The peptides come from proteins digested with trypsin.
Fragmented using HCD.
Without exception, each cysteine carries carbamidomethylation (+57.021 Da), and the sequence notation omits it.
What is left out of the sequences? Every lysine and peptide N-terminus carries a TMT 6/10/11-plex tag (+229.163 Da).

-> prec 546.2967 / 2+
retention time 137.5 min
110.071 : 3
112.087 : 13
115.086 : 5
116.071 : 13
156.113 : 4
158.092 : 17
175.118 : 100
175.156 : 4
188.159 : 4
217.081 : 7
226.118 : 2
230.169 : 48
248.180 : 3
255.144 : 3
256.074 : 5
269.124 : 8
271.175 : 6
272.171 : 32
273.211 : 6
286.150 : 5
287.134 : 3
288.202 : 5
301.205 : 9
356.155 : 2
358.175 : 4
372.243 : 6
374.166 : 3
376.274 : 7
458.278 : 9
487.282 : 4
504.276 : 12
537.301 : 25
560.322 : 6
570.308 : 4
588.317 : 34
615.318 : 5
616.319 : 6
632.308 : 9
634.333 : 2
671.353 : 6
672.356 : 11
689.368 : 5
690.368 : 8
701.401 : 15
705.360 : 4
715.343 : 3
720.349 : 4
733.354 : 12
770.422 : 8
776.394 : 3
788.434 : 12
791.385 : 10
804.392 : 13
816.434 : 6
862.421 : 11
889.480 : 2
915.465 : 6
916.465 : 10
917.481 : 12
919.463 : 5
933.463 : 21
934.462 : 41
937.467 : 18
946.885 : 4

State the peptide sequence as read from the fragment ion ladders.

From precursor m/z 546.2967 and charge 2+, the neutral mass comes to 1090.579 Da.

y ladder as read from the C-terminus, with water plus a proton (19.018) as the base:
y1 175.118: +156.100 = R
y? 504.276: +329.158 = an unread stretch
y? 720.349: +216.073 = a gap, perhaps D + T, or E + S
y? 791.385: +71.036 = A
From the final y ion to the whole peptide (MH+): 300.20 = A with the terminal +229.16

b ladder, read from the N-terminal end, beginning with a proton (1.007):
b1 301.205: +300.198 = A with the terminal +229.16
b2 372.243: +71.038 = A
b4 588.317: +216.074 = a gap, perhaps D + T, or E + S
b5 701.401: +113.084 = L/I
b6 788.434: +87.033 = S
b7 917.481: +129.047 = E
From the last b ion to the whole peptide (MH+, less water): 156.09 = R

That gives AA<216.074>LSER; these steps do not settle the rest. L = Leu or Ile.

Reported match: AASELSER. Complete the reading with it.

SE weighs 216.075, for the gap of 216.074.
Peptide mass: 1090.582 Da (calculated).

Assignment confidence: high, 98%
Marked peaks:
immonium R-NH3	112.087
y1-NH3	158.092
y1	175.118
int. SE	217.081
whole tag	230.169
a1	273.211
y2-H2O	286.150
y2-NH3	287.134
b1	301.205
b2	372.243
y3-NH3	374.166
y4	504.276
a4	560.322
b4-H2O	570.308
b4	588.317
b5	701.401
y6	720.349
b6-H2O	770.422
b6	788.434
y7	791.385
a7	889.480
b7	917.481